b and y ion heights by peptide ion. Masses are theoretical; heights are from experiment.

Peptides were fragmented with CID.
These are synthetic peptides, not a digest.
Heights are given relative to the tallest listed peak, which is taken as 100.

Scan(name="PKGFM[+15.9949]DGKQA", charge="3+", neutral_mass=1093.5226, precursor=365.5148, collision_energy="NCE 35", masses=np.array([142.0919,202.1186,215.6261,218.1135,226.1550,259.6321,283.1765,289.1438,333.1498,346.2085,346.6573,403.2299,406.6840,430.2449,435.1947,439.2155,499.2422,503.2448,518.2569,577.2803,665.2923,692.3073,749.3287,812.3607,869.3822,877.4236]), heights=np.array([1,3,1,8,7,3,6,6,14,25,25,23,2,21,5,100,38,38,40,3,2,3,4,1,1,2]), assignment=["b3++","y4++","b4++","y2","b2","y5++","b3","b5++","y6++","y3","b6++","y4","y7++","b4","y8++","b8++","y9++","b9++","y5","b5","y6","b6","b7","y7","y8","b8"])

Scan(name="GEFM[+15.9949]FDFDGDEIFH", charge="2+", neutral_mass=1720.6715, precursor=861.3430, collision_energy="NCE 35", masses=np.array([303.1452,334.1397,416.2292,481.1751,545.2719,621.2591,628.2436,660.2988,694.7768,717.3203,743.2705,768.3110,832.3472,890.3389,979.4156,1005.3658,1062.3873,1094.4425,1177.4143,1241.5110,1306.4569,1388.5464,1419.5409,1535.6147,1566.6094]), heights=np.array([13,9,13,26,16,1,25,10,30,59,27,95,89,36,69,29,4,99,13,100,12,15,12,3,9]), assignment=["y2","b3","y3","b4","y4","y10++","b5","y5","y11++","y6","b6","y12++","y7","b7","y8","b8","b9","y9","b10","y10","b11","y11","b12","y12","b13"])

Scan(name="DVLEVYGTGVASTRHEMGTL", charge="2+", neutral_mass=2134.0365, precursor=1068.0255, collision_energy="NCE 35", masses=np.array([328.1867,421.2115,457.2293,550.2542,556.2977,601.3033,629.8141,680.3379,687.3130,708.8486,719.3610,776.3825,790.3803,793.4021,839.9145,843.4141,857.9234,877.4302,904.4358,923.4436,934.4517,944.4619,951.9543,960.9778,1002.4782,1010.5120,1031.4939,1033.5200,1102.5310,1104.5571,1191.5892,1201.5994,1258.6208,1292.6368,1359.6686,1416.6899,1448.7380,1579.7533,1585.7969,1678.8218,1714.8395,1807.8644,1845.8800,1902.9015,1920.9484]), heights=np.array([4,2,24,3,17,1,3,1,15,10,9,7,26,8,27,28,52,13,17,61,14,33,49,38,66,58,67,9,100,11,1,19,69,1,33,100,29,73,17,14,5,5,1,1,1]), assignment=["b3","y4","b4","y5","b5","y11++","y12++","y13++","y6","y14++","b6","b7","y15++","b15++","y16++","y7","b16++","b8","y17++","b17++","b9","y8","b18++","y18++","b19++","y19++","y9","b10","y10","b11","b12","y11","y12","b13","y13","y14","b14","y15","b15","y16","b16","y17","b17","b18","y18"])

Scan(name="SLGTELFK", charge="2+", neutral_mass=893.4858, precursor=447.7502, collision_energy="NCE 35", masses=np.array([147.1128,201.1234,258.1448,268.6576,294.1812,319.1814,359.1925,404.2342,407.2653,488.2351,536.3079,601.3192,637.3555,694.3770,748.3876,807.4611]), heights=np.array([1,30,1,1,2,1,1,2,1,1,2,1,3,100,2,1]), assignment=["y1","b2","b3","y4++","y2","y5++","b4","y7++","y3","b5","y4","b6","y5","y6","b7","y7"])

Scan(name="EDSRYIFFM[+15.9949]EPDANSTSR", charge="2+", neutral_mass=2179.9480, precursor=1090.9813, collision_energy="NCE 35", masses=np.array([332.1089,363.1987,450.2307,488.2100,562.2379,564.2736,603.2684,635.3107,651.2733,667.7897,709.3063,716.3161,750.3376,764.3574,773.8296,809.3481,847.3799,847.3904,866.3696,911.4258,925.4305,960.4094,968.9465,976.4330,1003.9255,1026.4600,1123.4684,1205.5295,1270.5369,1334.5721,1417.6052,1431.6249,1530.6893,1546.6519,1617.6890,1693.7527,1731.7319,1818.7639,1919.8116,1936.8857]), heights=np.array([1,1,1,1,1,1,1,42,1,1,1,1,1,2,1,1,18,18,1,2,1,10,100,2,1,11,2,1,7,8,3,1,2,18,1,1,1,1,1,1]), assignment=["b3","y3","y4","b4","y10++","y5","b9++","y6","b5","b10++","y12++","b11++","y7","b6","b12++","b13++","y14++","y8","b14++","b7","y15++","b16++","y16++","y9","b17++","y17++","y10","b9","y11","b10","y12","b11","y13","b12","b13","y14","b14","b15","b16","y16"])

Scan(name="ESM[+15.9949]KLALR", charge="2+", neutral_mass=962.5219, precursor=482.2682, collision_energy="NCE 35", masses=np.array([175.1190,217.0819,246.6098,288.2030,300.7132,303.1518,359.2401,364.1173,374.2309,395.2124,417.7469,472.3242,492.2122,600.4191,605.2963,676.3334,747.4545,789.4175,834.4866]), heights=np.array([23,1,1,21,3,1,89,7,41,1,79,100,3,32,9,3,7,9,2]), assignment=["y1","b2","b4++","y2","y5++","b5++","y3","b3","y6++","b7++","y7++","y4","b4","y5","b5","b6","y6","b7","y7"])

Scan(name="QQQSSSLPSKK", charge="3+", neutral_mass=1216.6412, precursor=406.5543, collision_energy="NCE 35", masses=np.array([138.1075,147.1128,230.1499,275.2078,286.6920,330.2080,362.2398,373.7240,385.1830,417.2400,459.2926,481.2693,536.2751,545.2986,559.2471,572.3766,646.2791,659.4086,759.3632]), heights=np.array([1,6,31,4,7,22,13,15,12,63,100,57,11,11,7,2,10,3,8]), assignment=["y2++","y1","y4++","y2","y5++","y6++","y3","y7++","b3","y8++","y4","y9++","b10++","y10++","b5","y5","b6","y6","b7"])

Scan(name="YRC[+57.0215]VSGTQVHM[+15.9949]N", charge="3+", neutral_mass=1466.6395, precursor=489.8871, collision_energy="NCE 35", masses=np.array([133.0608,240.6048,258.6154,280.0962,290.1390,320.1717,322.6447,333.6550,362.1658,373.1685,401.6793,412.6896,417.1551,445.1953,476.7189,480.2024,516.2235,526.2531,574.7448,579.2708,594.7826,644.2820,666.3028,668.3003,723.3243,745.3298,802.3512,824.3719,889.3832,952.4305]), heights=np.array([1,1,3,11,7,30,12,38,8,25,31,48,51,24,70,16,100,39,3,17,16,52,27,39,13,7,21,10,6,2]), assignment=["y1","b3++","y4++","y2","b4++","b2","y5++","b5++","b6++","y6++","y7++","b7++","y3","y8++","b8++","b3","y4","b9++","y10++","b4","b10++","y5","b5","b11++","b6","y6","y7","b7","y8","b8"])

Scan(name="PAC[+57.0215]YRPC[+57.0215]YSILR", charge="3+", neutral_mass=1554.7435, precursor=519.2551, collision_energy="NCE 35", masses=np.array([169.0972,175.1190,201.1472,244.6632,288.2030,324.6497,329.1278,373.1761,401.2871,406.2102,453.1915,454.7366,488.3191,492.1911,532.7871,534.7231,578.2391,614.3188,634.7812,648.2922,651.3824,694.3341,729.8527,745.3450,811.4131,905.3757,908.4658,1068.4390,1155.4711,1268.5551]), heights=np.array([3,1,1,1,1,2,3,1,1,1,1,2,2,1,2,1,1,13,1,1,1,100,67,1,1,1,2,1,1,1]), assignment=["b2","y1","y3++","y4++","y2","b5++","b3","b6++","y3","y6++","b7++","y7++","y4","b4","y8++","b8++","b9++","y9++","b10++","b5","y5","y10++","y11++","b6","y6","b7","y7","b8","b9","b10"])

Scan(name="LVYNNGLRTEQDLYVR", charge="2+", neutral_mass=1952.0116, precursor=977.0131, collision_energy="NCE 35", masses=np.array([376.2231,437.2507,490.2660,512.2589,516.2853,550.3348,580.8066,590.3094,604.3090,661.3304,665.3617,675.3622,702.3493,732.3837,774.4145,789.4052,793.4203,840.4230,889.9572,920.4710,930.5156,1023.5106,1031.5632,1160.6058,1179.6117,1288.6644,1292.6957,1349.7172,1403.6914,1463.7601,1516.7754,1577.8031,1679.8387,1778.9072]), heights=np.array([1,4,1,3,3,70,3,4,2,3,4,6,8,11,6,6,15,4,10,17,15,9,4,14,3,8,2,1,100,1,6,1,4,12]), assignment=["b3","y3","b4","y8++","b9++","y4","b10++","y9++","b5","b6","y5","y11++","b12++","y12++","b7","y13++","y6","b14++","b15++","y15++","b8","y8","b9","b10","y9","b11","y10","y11","b12","y12","b13","y13","b14","b15"])

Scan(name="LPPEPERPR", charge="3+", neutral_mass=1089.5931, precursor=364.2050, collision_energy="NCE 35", masses=np.array([136.5895,175.1190,211.1441,214.6400,272.1717,308.1969,327.6877,392.2090,410.2216,428.2728,437.2395,440.7354,458.7480,489.2618,534.2922,654.3682,663.3348,783.4108]), heights=np.array([1,1,7,1,2,1,4,1,1,1,1,100,1,12,1,1,1,1]), assignment=["y2++","y1","b2","y3++","y2","b3","y5++","y6++","b7++","y3","b4","y7++","b8++","y8++","b5","y5","b6","y6"])

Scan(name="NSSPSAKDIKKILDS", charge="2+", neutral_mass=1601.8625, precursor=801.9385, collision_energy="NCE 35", masses=np.array([289.1143,334.1609,386.1670,394.1827,408.7631,447.2449,466.2766,473.1991,530.3240,544.2361,575.3399,578.8196,609.3586,635.3617,657.8850,672.3311,691.9037,701.4010,703.4349,744.9171,749.4172,787.3581,816.5189,900.4421,931.5459,1028.5371,1059.6409,1130.6780,1156.6321,1217.7100,1269.7162,1314.7627,1382.8002,1401.7948,1488.8268]), heights=np.array([1,1,1,1,1,2,1,1,1,1,8,3,2,26,26,2,45,13,6,6,100,12,6,6,5,6,3,1,6,1,2,5,1,1,1]), assignment=["b3","y3","b4","b8++","y7++","y4","y8++","b5","y9++","b6","y5","b11++","y11++","b12++","y12++","b7","b13++","y13++","y6","y14++","b14++","b8","y7","b9","y8","b10","y9","y10","b11","y11","b12","y12","b13","y13","y14"])

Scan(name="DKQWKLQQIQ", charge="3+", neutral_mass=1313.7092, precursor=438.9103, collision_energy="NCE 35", masses=np.array([147.0764,244.1292,260.1605,343.6847,372.1878,379.2320,388.2191,400.2267,464.2560,472.2716,516.2776,528.2853,536.3009,558.2671,584.8273,600.3484,629.3617,686.3621,757.4567,799.4461,927.5047,943.5359]), heights=np.array([13,2,3,1,2,1,3,23,3,1,3,12,4,5,100,1,2,1,1,1,1,1]), assignment=["y1","b2","y2","b5++","b3","y6++","y3","b6++","b7++","y7++","y4","b8++","y8++","b4","b9++","y9++","y5","b5","y6","b6","b7","y7"])

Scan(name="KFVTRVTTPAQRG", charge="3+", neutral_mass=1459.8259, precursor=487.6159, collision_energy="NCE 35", masses=np.array([188.1232,216.1217,232.1404,238.6470,264.6481,276.1707,315.1719,316.6976,360.1990,365.6957,366.2318,375.2391,415.2299,416.7556,431.2361,467.2794,493.2805,528.2889,543.8044,551.3244,593.3386,615.3537,629.3365,632.3879,666.8727,693.4042,730.3842,731.4563,829.4526,832.5040,933.5516,1030.6044,1101.6415]), heights=np.array([1,1,1,1,4,1,1,1,1,1,1,1,1,1,2,7,1,7,5,1,30,1,3,1,100,2,1,1,1,1,1,1,1]), assignment=["b3++","y4++","y2","b4++","y5++","b2","y6++","b5++","y3","y7++","b6++","b3","y8++","b7++","y4","b8++","y9++","y5","y10++","b10++","y11++","b11++","y6","b5","y12++","b12++","y7","b6","y8","b7","b8","b9","b10"])